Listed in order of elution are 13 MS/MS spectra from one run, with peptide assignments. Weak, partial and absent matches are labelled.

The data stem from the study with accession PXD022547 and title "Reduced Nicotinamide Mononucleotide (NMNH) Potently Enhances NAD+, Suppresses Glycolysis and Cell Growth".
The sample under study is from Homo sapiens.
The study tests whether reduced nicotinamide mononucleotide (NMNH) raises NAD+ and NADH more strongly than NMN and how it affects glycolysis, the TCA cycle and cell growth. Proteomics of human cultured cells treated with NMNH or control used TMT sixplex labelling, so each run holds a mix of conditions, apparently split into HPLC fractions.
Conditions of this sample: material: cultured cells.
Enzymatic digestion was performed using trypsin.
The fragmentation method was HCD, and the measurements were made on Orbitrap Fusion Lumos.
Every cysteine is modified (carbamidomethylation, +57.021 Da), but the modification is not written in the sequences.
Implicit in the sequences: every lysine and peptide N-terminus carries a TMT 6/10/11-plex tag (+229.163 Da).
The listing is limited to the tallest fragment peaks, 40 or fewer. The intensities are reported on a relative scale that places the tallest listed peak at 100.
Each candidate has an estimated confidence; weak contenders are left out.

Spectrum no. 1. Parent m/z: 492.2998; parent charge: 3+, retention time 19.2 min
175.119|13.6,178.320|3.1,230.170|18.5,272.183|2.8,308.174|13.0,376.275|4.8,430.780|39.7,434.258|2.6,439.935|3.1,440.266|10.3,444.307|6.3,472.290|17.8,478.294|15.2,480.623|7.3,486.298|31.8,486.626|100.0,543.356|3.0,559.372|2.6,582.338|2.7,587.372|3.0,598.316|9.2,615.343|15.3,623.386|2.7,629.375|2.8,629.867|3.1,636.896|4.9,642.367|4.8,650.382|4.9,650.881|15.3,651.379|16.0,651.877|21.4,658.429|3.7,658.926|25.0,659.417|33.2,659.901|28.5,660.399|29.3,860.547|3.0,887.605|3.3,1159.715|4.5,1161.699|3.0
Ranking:
1. GRGDASGLKR | 60%
Explained peaks: 175.119 is y1 +R, 860.547 is y6, 430.780 is y6^2, 615.343 is b4, 308.174 is b4^2, 650.881 is b9^2, 598.316 is b4-NH3, 642.367 is b9-NH3^2, 486.298 is precursor-H2O^3, 486.626 is precursor-NH3^3, 230.170 is tag ion, 651.379 is b9^2 iso1, 651.877 is b9^2 iso2

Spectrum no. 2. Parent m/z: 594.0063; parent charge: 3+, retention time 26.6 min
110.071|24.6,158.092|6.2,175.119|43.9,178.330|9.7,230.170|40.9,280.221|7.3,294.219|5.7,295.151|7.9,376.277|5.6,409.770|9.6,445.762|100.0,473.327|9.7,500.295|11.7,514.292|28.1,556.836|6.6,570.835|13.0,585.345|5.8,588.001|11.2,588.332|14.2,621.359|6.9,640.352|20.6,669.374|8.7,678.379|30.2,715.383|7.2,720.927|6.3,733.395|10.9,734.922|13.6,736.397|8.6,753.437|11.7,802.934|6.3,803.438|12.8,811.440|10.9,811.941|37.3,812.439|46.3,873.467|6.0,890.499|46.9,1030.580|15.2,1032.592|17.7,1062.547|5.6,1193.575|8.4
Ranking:
1. KMGDHLTNLHR | 99%
Explained peaks: 175.119 is y1 +R, 640.352 is y5, 753.437 is y6 +L, 1062.547 is y9 +GDH, 1193.575 is y10 +M, 294.219 is b1^2 +K, 445.762 is b4^2 +MGD, 514.292 is b5^2 +H, 570.835 is b6^2 +L, 621.359 is b7^2 +T, 678.379 is b8^2 +N, 734.922 is b9^2 +L, 803.438 is b10^2 +H, 158.092 is y1-NH3, 295.151 is y2-NH3, 873.467 is y7-NH3, 669.374 is b8-H2O^2, 588.001 is precursor-H2O^3, 588.332 is precursor-NH3^3, 110.071 is immonium H, 230.170 is tag ion

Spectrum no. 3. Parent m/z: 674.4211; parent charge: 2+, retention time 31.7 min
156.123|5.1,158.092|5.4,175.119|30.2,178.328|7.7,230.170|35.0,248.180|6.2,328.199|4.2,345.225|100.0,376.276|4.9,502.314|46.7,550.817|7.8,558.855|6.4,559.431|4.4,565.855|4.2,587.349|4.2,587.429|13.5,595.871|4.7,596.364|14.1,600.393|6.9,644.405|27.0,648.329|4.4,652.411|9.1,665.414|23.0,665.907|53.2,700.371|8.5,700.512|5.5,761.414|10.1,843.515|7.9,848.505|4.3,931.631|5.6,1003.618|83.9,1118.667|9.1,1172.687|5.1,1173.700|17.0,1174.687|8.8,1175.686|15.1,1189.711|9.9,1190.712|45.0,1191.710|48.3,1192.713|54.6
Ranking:
1. KLTSDLGR | 99%
Explained peaks: 175.119 is y1 +R, 345.225 is y3 +LG, 648.329 is y6 +TSD, 761.414 is y7 +L, 587.429 is b1 +K, 700.512 is b2 +L, 1003.618 is b5 +TSD, 502.314 is b5^2, 558.855 is b6^2 +L, 158.092 is y1-NH3, 328.199 is y3-NH3, 559.431 is a1, 665.414 is precursor-H2O^2, 665.907 is precursor-NH3^2, 230.170 is tag ion

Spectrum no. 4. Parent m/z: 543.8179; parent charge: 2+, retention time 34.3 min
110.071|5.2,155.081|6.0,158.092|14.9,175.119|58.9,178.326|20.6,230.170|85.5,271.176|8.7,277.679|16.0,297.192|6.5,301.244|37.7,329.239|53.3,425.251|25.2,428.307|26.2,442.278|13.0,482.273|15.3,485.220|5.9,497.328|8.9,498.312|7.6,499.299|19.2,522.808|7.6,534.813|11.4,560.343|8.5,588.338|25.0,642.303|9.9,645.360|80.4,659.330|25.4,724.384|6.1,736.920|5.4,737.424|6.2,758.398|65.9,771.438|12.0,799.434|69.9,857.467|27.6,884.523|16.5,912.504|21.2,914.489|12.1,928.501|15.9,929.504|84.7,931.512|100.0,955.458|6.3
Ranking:
1. VVCGPGLR | 99%
Explained peaks: 175.119 is y1 +R, 442.278 is y4 +PGL, 499.299 is y5 +G, 659.330 is y6 +C, 758.398 is y7 +V, 329.239 is b1 +V, 428.307 is b2 +V, 588.338 is b3 +C, 645.360 is b4 +G, 799.434 is b6 +PG, 158.092 is y1-NH3, 271.176 is y2-NH3, 425.251 is y4-NH3, 482.273 is y5-NH3, 642.303 is y6-NH3, 301.244 is a1, 560.343 is a3, 771.438 is a6, 534.813 is precursor-H2O^2, 155.081 is int. GP, 230.170 is tag ion

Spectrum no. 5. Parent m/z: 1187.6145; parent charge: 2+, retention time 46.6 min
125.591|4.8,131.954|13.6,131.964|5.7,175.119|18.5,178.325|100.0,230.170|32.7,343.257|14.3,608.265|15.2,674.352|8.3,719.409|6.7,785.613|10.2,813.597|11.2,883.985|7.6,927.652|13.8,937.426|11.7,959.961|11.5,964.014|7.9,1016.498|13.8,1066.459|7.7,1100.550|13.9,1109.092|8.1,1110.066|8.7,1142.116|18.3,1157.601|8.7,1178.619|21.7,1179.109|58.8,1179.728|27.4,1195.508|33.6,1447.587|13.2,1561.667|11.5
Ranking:
1. LLKNHDEESLECLCR | 99%
Explained peaks: 175.119 is y1 +R, 608.265 is y4 +CLC, 937.426 is y7 +SLE, 1066.459 is y8 +E, 1195.508 is y9 +E, 1447.587 is y11 +HD, 1561.667 is y12 +N, 959.961 is y13^2 +K, 1016.498 is y14^2 +L, 343.257 is b1 +L, 813.597 is b3 +LK, 927.652 is b4 +N, 1179.728 is b6 +HD, 719.409 is b8^2 +EE, 883.985 is b11^2 +SLE, 964.014 is b12^2 +C, 1100.550 is b14^2 +LC, 785.613 is a3, 1178.619 is precursor-H2O^2, 1179.109 is precursor-NH3^2, 230.170 is tag ion

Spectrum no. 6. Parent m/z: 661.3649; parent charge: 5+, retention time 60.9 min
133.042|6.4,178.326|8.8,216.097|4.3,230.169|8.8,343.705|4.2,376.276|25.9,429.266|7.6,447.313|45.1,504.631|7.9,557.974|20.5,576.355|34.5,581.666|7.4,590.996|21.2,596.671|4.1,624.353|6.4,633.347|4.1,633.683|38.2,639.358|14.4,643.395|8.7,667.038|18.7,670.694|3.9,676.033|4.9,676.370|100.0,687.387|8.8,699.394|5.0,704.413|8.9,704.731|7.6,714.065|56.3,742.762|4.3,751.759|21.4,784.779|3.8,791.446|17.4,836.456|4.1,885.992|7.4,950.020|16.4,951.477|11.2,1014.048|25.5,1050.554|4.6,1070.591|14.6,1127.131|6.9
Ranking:
1. RPACTLKPECVQQLLVCSQEAK | 99%
Explained peaks: 376.276 is y1 +K, 447.313 is y2 +A, 576.355 is y3 +E, 704.413 is y4 +Q, 791.446 is y5 +S, 951.477 is y6 +C, 1050.554 is y7 +V, 643.395 is b7^2, 429.266 is b7^3, 504.631 is b9^3 +PE, 836.456 is b10^2 +C, 557.974 is b10^3, 885.992 is b11^2 +V, 590.996 is b11^3, 950.020 is b12^2 +Q, 633.683 is b12^3, 1014.048 is b13^2 +Q, 676.370 is b13^3, 1070.591 is b14^2 +L, 714.065 is b14^3, 1127.131 is b15^2 +L, 751.759 is b15^3, 784.779 is b16^3 +V, 687.387 is y4-NH3, 343.705 is y4-H2O^2, 216.097 is int. SQ, 133.042 is immonium C(cam), 230.169 is tag ion

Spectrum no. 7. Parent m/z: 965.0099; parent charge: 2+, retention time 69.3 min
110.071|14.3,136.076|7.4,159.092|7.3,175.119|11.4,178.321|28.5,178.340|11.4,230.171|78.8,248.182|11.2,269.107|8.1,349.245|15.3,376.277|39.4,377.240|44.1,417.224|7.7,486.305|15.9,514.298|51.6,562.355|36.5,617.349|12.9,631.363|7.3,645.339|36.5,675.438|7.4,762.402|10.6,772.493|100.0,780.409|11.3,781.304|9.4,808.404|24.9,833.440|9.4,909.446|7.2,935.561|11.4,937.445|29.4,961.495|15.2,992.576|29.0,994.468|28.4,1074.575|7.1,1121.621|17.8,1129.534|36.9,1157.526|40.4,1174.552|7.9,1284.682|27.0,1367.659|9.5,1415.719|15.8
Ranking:
1. FHMYEGYPLWK | 99%
Explained peaks: 376.277 is y1 +K, 562.355 is y2 +W, 675.438 is y3 +L, 772.493 is y4 +P, 935.561 is y5 +Y, 992.576 is y6 +G, 1121.621 is y7 +E, 1284.682 is y8 +Y, 1415.719 is y9 +M, 377.240 is b1 +F, 514.298 is b2 +H, 645.339 is b3 +M, 808.404 is b4 +Y, 937.445 is b5 +E, 994.468 is b6 +G, 1157.526 is b7 +Y, 1367.659 is b9 +PL, 349.245 is a1, 486.305 is a2, 617.349 is a3, 780.409 is a4, 909.446 is a5, 1129.534 is a7, 269.107 is int. HM, 110.071 is immonium H, 136.076 is immonium Y, 159.092 is immonium W, 230.171 is tag ion
Apparently also in the isolation window: AVGSSMAQLLTCAAQGNEHYTGVAAR/3 at m/z 964.82, with 175.119 is y1, 631.363 is b5, 762.402 is b6, 833.440 is b7, 961.495 is b8

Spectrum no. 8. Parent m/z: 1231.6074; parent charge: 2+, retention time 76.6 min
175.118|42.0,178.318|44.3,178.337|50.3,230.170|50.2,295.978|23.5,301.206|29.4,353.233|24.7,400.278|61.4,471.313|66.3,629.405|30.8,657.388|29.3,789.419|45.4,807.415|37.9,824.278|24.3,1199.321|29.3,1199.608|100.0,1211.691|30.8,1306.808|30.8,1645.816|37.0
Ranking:
1. AVAWCPWQSNVLATGGGTSDR | 90%
Explained peaks: 175.118 is y1 +R, 1645.816 is y16, 301.206 is b1 +A, 400.278 is b2 +V, 471.313 is b3 +A, 657.388 is b4 +W, 230.170 is tag ion

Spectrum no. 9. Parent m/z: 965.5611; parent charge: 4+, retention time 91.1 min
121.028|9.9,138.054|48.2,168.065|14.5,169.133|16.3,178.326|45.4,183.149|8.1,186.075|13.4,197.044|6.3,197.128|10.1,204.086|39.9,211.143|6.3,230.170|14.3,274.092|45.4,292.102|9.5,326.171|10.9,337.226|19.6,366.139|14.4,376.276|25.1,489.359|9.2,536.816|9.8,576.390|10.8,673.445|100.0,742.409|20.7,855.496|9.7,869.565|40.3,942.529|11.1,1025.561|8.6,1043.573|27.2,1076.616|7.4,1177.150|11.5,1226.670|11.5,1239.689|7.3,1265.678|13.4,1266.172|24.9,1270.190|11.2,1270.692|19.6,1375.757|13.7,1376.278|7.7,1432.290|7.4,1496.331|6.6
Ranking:
1. MGPLNISTPVEPVAASKSDVSPIIQPVPSIK | 90%
Explained peaks: 376.276 is y1 +K, 489.359 is y2 +I, 576.390 is y3 +S, 673.445 is y4 +P, 337.226 is y4^2, 869.565 is y6 +PV, 742.409 is b5, 855.496 is b6 +I, 942.529 is b7 +S, 1043.573 is b8 +T, 1239.689 is b10 +PV, 1177.150 is b19^2, 1226.670 is b20^2 +V, 1270.190 is b21^2 +S, 1025.561 is b8-H2O, 169.133 is int. PV-CO, 183.149 is int. PL-CO, 197.128 is int. PV, 211.143 is int. PL, 326.171 is int. PVE, 230.170 is tag ion, 1270.692 is b21^2 iso1

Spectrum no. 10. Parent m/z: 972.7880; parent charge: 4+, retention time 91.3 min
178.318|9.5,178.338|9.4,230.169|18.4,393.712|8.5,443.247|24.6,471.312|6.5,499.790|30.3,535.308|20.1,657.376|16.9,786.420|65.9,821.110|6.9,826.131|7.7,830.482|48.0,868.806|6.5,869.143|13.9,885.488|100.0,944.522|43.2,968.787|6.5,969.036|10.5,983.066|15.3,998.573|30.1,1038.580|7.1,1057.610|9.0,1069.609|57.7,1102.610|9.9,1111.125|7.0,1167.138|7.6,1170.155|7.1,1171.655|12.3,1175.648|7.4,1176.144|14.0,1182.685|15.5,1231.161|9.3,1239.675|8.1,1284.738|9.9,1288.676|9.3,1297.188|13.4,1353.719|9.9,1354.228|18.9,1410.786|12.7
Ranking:
1. IQADEVIAILDQEQQGKHELNINPKDEL | 99%
Explained peaks: 830.482 is y5, 944.522 is y6 +N, 1057.610 is y7 +I, 1171.655 is y8 +N, 1284.738 is y9 +L, 983.066 is y13^2, 1111.125 is y15^2 +QQ, 1175.648 is y16^2 +E, 1239.675 is y17^2 +Q, 1297.188 is y18^2 +D, 1353.719 is y19^2 +L, 471.312 is b2 +IQ, 657.376 is b4 +AD, 786.420 is b5 +E, 885.488 is b6 +V, 998.573 is b7 +I, 1069.609 is b8 +A, 1182.685 is b9 +I, 868.806 is b19^3, 1038.580 is y14-NH3^2, 1102.610 is y15-NH3^2, 1167.138 is y16-NH3^2, 1231.161 is y17-NH3^2, 1288.676 is y18-NH3^2, 230.169 is tag ion, 869.143 is b19^3 iso1, 1176.144 is y16^2 iso1, 1354.228 is y19^2 iso1

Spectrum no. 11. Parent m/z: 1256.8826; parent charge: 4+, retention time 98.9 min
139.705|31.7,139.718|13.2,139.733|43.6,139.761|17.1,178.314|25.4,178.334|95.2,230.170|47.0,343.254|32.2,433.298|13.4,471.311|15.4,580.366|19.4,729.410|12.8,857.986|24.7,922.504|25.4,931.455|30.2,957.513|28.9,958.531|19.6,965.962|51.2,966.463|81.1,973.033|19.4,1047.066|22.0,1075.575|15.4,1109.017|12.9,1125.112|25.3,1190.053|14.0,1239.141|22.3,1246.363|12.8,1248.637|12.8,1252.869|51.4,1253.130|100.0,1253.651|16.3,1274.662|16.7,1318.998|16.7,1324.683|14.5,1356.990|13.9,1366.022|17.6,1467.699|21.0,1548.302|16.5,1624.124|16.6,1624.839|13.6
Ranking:
1. LQEESDLELAKETFGVNNAVYGIDAMNPSSRDDFTEFGK | 90%
Explained peaks: 433.298 is y2 +GK, 580.366 is y3 +F, 957.513 is y6 +FTE, 965.962 is y15^2, 1190.053 is y19^2, 343.254 is b1 +L, 471.311 is b2 +Q, 729.410 is b4 +EE, 931.455 is b6 +SD, 857.986 is b11^2, 922.504 is b12^2 +E, 973.033 is b13^2 +T, 230.170 is tag ion, 966.463 is y15^2 iso1

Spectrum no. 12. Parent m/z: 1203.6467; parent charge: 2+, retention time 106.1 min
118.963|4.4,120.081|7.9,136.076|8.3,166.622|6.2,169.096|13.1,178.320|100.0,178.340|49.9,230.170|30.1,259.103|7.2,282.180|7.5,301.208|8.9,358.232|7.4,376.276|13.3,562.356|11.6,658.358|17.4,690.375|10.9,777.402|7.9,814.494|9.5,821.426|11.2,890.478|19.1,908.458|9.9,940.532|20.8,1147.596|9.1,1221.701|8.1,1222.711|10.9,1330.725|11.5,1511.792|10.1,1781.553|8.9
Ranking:
1. TMLDSLWAAGQELQAWK | 90%
Explained peaks: 376.276 is y1 +K, 562.356 is y2 +W, 1330.725 is y10, 690.375 is b4, 777.402 is b5 +S, 890.478 is b6 +L, 1147.596 is b8 +WA, 230.170 is tag ion

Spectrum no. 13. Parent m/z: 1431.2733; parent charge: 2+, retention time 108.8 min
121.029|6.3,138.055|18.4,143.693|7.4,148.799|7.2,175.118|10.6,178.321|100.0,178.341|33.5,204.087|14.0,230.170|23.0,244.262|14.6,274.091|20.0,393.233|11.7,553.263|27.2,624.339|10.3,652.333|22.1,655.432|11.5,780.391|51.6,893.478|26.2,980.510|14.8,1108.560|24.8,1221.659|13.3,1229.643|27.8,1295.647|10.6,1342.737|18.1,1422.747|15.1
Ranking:
1. YCVQLSQIQGLIGSVEEQLAQLR | 99%
Explained peaks: 175.118 is y1 +R, 1229.643 is y11, 1342.737 is y12 +I, 393.233 is b1 +Y, 553.263 is b2 +C, 652.333 is b3 +V, 780.391 is b4 +Q, 893.478 is b5 +L, 980.510 is b6 +S, 1108.560 is b7 +Q, 1221.659 is b8 +I, 624.339 is a3, 1422.747 is precursor-NH3^2, 230.170 is tag ion